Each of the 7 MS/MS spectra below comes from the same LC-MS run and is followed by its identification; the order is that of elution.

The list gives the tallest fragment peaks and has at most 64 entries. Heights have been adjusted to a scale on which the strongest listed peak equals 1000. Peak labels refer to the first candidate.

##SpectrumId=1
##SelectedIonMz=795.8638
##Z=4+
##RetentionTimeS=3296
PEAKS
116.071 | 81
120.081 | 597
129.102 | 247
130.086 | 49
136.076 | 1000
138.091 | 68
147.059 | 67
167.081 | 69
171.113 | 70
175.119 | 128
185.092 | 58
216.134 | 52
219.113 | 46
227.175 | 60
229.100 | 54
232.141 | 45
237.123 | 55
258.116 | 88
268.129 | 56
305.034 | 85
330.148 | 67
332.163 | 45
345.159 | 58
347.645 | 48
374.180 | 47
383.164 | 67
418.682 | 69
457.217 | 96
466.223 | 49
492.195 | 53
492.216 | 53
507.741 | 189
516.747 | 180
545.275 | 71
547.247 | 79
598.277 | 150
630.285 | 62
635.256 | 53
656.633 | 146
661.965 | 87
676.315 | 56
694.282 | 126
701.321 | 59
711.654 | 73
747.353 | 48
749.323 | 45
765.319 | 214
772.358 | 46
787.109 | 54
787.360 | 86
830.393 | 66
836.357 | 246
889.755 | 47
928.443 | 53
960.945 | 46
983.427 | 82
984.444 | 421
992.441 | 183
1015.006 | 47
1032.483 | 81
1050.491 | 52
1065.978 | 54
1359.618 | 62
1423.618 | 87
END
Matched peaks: 120.081 -> imm(F), 136.076 -> imm(Y), 171.113 -> b2, 175.119 -> y1, 216.134 -> internal SK, 219.113 -> internal FA, 229.100 -> internal PM, 330.148 -> internal PMT, 332.163 -> internal M[+15.9949]IA, 345.159 -> b3, 347.645 -> y5^2, 383.164 -> y6^2, 418.682 -> y7^2, 492.195 -> b4, 492.216 -> y8^2, 545.275 -> internal PMTSK, 547.247 -> y4, 630.285 -> y5-CH4SO, 656.633 -> y17^3, 676.315 -> b6, 694.282 -> y5, 701.321 -> y6-CH4SO, 747.353 -> b7, 765.319 -> y6, 772.358 -> y7-CH4SO, 830.393 -> b8-H2O, 836.357 -> y7, 983.427 -> y8, 984.444 -> y17^2, 1032.483 -> b10-H2O, 1050.491 -> b10, 1065.978 -> y18^2, 1359.618 -> y12-CH4SO, 1423.618 -> y12
First choice: IGC[+71.0371]M[+15.9949]IAATTTYPMTSKPEDVFAAM[+15.9949]ENER
Chance of being right: 0.90
Taxon: Bacillus subtilis

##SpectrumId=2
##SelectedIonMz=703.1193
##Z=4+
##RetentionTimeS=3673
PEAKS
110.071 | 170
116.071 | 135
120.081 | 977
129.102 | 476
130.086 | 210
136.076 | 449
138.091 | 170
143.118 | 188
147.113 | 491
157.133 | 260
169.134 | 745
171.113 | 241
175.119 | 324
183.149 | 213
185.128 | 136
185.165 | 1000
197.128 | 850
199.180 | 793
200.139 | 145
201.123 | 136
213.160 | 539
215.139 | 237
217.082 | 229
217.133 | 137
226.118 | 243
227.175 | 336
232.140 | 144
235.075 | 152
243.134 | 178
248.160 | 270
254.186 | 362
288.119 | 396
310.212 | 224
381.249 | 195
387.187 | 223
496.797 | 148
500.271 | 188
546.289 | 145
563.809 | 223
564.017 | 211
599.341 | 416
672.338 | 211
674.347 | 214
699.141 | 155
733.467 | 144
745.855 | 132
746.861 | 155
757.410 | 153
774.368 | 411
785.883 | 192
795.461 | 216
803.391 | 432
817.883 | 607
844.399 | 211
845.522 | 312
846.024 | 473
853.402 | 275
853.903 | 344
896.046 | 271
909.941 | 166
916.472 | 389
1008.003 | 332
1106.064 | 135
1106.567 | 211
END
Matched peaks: 110.071 -> imm(H), 116.071 -> y2-NH3^2, 120.081 -> imm(F), 129.102 -> y1-H2O, 130.086 -> y1-NH3, 147.113 -> y1, 185.165 -> a2, 213.160 -> b2, 248.160 -> y2, 288.119 -> internal SEA, 310.212 -> internal PVI, 381.249 -> internal PVIA, 387.187 -> internal VSEA, 500.271 -> b5, 599.341 -> b6, 672.338 -> y20^3, 745.855 -> y14^2, 774.368 -> y15^2, 785.883 -> y16-CH4SO^2, 795.461 -> b8, 817.883 -> y16^2, 844.399 -> y17-H2O^2, 853.402 -> y17^2, 853.903 -> y17^2 13C, 909.941 -> y18^2, 1008.003 -> y20^2, 1106.064 -> y22^2, 1106.567 -> y22^2 13C
First choice: LVSEAVPVPVIASGGAGNAQHM[+15.9949]LEAFTK
Chance of being right: 0.90
Taxon: Bacillus subtilis; Order not shown by the fragments: L1-V2, S3-A5, P7-V8, P9-V10, G15-F26

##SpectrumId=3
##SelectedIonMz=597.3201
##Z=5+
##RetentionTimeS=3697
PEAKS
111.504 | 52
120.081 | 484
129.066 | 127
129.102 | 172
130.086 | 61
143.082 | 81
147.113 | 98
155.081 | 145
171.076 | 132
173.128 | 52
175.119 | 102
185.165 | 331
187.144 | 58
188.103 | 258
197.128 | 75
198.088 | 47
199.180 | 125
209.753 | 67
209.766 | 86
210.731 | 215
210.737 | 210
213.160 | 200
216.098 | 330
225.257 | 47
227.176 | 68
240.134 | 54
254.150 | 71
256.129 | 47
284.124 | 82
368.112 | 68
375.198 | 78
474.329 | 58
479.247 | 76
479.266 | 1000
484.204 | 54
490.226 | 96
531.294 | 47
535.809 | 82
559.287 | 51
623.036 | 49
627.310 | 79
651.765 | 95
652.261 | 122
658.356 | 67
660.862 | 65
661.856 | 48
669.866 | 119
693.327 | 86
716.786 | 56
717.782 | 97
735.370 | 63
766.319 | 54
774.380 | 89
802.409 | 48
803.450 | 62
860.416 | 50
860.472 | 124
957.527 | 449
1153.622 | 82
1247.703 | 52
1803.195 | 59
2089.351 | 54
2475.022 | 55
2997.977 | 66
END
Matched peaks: 120.081 -> imm(F), 129.066 -> internal AG, 129.102 -> y1-H2O, 130.086 -> y1-NH3, 147.113 -> y1, 155.081 -> internal PG, 187.144 -> y3^2, 188.103 -> a2, 198.088 -> b2-H2O, 199.180 -> internal LL-CO, 216.098 -> b2, 227.176 -> internal LL, 254.150 -> internal PGV, 256.129 -> internal TPG, 284.124 -> internal PGE, 474.329 -> y4, 479.266 -> y9^2, 484.204 -> internal PGEAE, 535.809 -> y10^2, 559.287 -> internal PGVTGF, 627.310 -> b7, 774.380 -> b8, 803.450 -> y7, 860.472 -> y8, 957.527 -> y9
First choice: NTPGVTGFVGSAGSGSKPTPLLPGEAETILK
Chance of being right: 0.90
Taxon: Bacillus subtilis; Order not shown by the fragments: N1-T2, P3-G7, V9-L21, E25-E27

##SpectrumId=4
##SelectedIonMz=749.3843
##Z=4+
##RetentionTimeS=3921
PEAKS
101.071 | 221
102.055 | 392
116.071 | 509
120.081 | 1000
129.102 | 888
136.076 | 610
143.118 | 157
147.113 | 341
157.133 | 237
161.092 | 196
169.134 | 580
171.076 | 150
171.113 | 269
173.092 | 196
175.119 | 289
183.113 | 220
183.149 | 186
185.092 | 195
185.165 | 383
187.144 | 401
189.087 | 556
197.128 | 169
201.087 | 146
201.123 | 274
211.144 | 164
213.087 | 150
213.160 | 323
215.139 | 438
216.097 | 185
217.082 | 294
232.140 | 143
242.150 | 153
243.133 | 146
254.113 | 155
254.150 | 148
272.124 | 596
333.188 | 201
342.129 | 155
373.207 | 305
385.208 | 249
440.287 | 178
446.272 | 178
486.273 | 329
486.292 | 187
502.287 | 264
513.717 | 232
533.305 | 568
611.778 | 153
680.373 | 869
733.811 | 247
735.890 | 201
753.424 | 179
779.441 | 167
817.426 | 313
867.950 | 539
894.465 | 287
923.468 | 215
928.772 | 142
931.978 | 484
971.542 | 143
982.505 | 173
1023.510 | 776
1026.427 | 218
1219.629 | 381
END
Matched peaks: 101.071 -> imm(Q), 102.055 -> imm(E), 129.102 -> y1-H2O, 136.076 -> imm(Y), 147.113 -> y1, 161.092 -> a2, 171.076 -> b2-H2O, 189.087 -> b2, 272.124 -> b3-H2O, 373.207 -> y3, 385.208 -> b4-H2O, 486.292 -> y4, 502.287 -> b5, 735.890 -> y13^2, 817.426 -> y14^2, 867.950 -> y15^2, 923.468 -> y16-NH3^2, 931.978 -> y16^2
First choice: STTIVTTAEEVQTYQTLNDIKGDLPEK
Chance of being right: 0.90
Taxon: Bacillus subtilis; Order not shown by the fragments: S1-T2, T3-V5, T6-V11, Q15-D23, P25-E26

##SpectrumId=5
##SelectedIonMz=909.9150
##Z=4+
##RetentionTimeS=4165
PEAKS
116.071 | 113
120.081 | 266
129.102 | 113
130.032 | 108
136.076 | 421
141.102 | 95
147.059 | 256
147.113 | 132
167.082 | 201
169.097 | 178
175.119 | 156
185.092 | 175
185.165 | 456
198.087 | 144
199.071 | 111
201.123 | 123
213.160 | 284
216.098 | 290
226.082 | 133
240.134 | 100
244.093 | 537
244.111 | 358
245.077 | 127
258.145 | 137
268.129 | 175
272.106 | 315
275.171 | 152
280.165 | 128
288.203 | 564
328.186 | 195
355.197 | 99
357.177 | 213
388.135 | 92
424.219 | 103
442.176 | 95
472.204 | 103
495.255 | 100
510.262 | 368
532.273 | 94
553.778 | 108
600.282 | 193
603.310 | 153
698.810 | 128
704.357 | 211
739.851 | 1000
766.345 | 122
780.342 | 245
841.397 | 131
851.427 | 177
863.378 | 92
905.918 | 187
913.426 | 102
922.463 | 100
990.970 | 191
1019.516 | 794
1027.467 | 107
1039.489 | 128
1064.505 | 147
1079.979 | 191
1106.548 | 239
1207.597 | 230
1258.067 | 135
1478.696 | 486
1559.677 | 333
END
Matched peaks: 120.081 -> imm(F), 136.076 -> imm(Y), 141.102 -> internal AP-CO, 167.082 -> internal PS-H2O, 169.097 -> internal AP, 175.119 -> y1, 185.092 -> internal PS, 201.123 -> internal SI, 216.098 -> a2, 226.082 -> b2-H2O, 240.134 -> internal SIG-H2O, 244.093 -> b2, 244.111 -> internal PC[+71.0371]-CO, 245.077 -> internal ED, 258.145 -> internal SIG, 272.106 -> internal PC[+71.0371], 288.203 -> y2, 355.197 -> internal PSIG, 357.177 -> b3, 472.204 -> b4, 510.262 -> y9^2, 532.273 -> y4, 553.778 -> y10^2, 600.282 -> internal PSIGC[+71.0371]A, 603.310 -> y5, 698.810 -> b12^2, 704.357 -> y6, 739.851 -> y13^2, 780.342 -> b13^2, 851.427 -> y7, 863.378 -> b15-H2O^2, 922.463 -> y8, 990.970 -> y18^2, 1019.516 -> y9, 1039.489 -> y19^2, 1079.979 -> b19^2, 1106.548 -> y10, 1207.597 -> y11, 1478.696 -> y13, 1559.677 -> b13
First choice: NELDYNPLHDQGYPSIGC[+71.0371]APC[+71.0371]TSPAFTAEDLR
Chance of being right: 0.90
Taxon: Bacillus subtilis

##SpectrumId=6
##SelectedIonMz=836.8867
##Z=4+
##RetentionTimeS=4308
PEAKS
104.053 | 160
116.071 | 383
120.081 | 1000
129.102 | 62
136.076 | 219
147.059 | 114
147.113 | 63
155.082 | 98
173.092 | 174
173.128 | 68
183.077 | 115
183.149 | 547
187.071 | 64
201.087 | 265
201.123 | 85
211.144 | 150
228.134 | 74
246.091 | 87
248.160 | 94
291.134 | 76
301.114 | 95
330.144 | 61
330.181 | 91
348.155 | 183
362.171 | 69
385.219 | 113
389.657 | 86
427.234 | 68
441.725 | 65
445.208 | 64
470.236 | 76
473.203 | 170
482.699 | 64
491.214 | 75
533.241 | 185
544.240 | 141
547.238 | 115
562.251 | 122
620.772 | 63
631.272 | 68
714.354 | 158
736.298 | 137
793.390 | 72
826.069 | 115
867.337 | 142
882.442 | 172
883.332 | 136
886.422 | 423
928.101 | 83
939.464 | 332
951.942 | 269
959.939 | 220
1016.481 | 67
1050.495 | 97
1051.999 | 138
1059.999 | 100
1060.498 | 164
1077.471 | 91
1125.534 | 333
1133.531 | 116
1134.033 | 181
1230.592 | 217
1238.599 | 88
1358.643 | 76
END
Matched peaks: 104.053 -> imm(M), 116.071 -> y2-NH3^2, 120.081 -> imm(F), 129.102 -> y1-H2O, 136.076 -> imm(Y), 147.113 -> y1, 155.082 -> internal GP, 173.092 -> a2, 173.128 -> internal SL-CO, 183.077 -> b2-H2O, 183.149 -> internal PI-CO, 187.071 -> internal GE, 201.087 -> b2, 201.123 -> internal SL, 211.144 -> internal PI, 228.134 -> internal NI, 246.091 -> internal AC[+71.0371], 248.160 -> y2, 301.114 -> internal GEN, 330.144 -> b3-H2O, 348.155 -> b3, 385.219 -> y3, 441.725 -> y9^2, 470.236 -> y10^2, 714.354 -> y7, 793.390 -> y15^2, 826.069 -> y23^3, 882.442 -> y9, 886.422 -> y17^2, 939.464 -> y10, 959.939 -> y18^2, 1016.481 -> y19^2, 1050.495 -> y11-NH3, 1059.999 -> y20^2, 1060.498 -> y20^2 13C, 1133.531 -> y21^2, 1134.033 -> y21^2 13C, 1230.592 -> y12, 1238.599 -> y23^2, 1358.643 -> y13
First choice: EAFEAC[+71.0371]M[+15.9949]PIFSLM[+15.9949]GENIQYQGPAGSGQHTK
Chance of being right: 0.90
Taxon: Bacillus subtilis

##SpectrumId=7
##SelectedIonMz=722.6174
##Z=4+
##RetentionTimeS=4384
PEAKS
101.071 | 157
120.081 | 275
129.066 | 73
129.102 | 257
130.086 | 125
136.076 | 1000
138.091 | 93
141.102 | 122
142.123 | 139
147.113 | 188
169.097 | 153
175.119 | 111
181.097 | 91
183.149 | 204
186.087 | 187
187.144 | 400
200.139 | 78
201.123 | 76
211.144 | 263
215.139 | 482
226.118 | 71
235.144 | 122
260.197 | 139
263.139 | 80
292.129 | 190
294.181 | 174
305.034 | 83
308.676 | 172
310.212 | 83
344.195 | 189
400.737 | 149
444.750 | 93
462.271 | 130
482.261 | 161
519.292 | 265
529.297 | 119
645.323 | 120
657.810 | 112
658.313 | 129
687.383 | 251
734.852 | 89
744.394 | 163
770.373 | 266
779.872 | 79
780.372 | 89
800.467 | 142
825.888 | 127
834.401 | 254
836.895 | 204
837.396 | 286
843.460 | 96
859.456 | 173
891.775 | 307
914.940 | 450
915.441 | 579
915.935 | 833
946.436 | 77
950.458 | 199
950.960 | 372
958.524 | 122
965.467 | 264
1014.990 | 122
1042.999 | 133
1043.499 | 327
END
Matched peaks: 101.071 -> imm(Q), 129.102 -> y1-H2O, 130.086 -> y1-NH3, 136.076 -> imm(Y), 147.113 -> y1, 183.149 -> internal PL-CO, 187.144 -> a2, 211.144 -> internal PL, 215.139 -> b2, 235.144 -> internal YV-CO, 260.197 -> y2, 263.139 -> internal YV, 292.129 -> internal YQ, 294.181 -> b3-H2O, 308.676 -> y5-NH3^2, 310.212 -> internal PLV, 482.261 -> internal PLVGD, 645.323 -> internal PLVGDY, 734.852 -> y12^2, 770.373 -> y13^2, 825.888 -> y14-NH3^2, 834.401 -> y14^2, 859.456 -> b8, 891.775 -> y23^3, 915.935 -> y15^2, 958.524 -> b9, 965.467 -> y16^2
First choice: ITPLVGDYVVYQAENDKEGYLMEIK
Chance of being right: 0.90
Taxon: Bacillus subtilis; Order not shown by the fragments: I1-T2, P3-Y8, E14-E23

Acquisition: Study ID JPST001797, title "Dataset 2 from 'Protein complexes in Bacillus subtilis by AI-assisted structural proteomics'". Species of origin: Bacillus subtilis subsp. subtilis str. 168. Whole-cell crosslinking mass spectrometry maps protein-protein interactions in Bacillus subtilis. Cells were crosslinked in suspension with the cleavable crosslinker DSSO, lysed, and this dataset covers the cell debris (insoluble) proteome, digested, enriched and fractionated by strong cation exchange and peptide size exclusion chromatography. Interactions were used to validate AlphaFold-Multimer structural models. Sample conditions: strain: 168; material: cell debris (insoluble fraction); treatment: in-cell crosslinking with DSSO; fraction: SCX 2, SEC 6. Proteolysis was carried out with trypsin. Recorded on Q Exactive HF.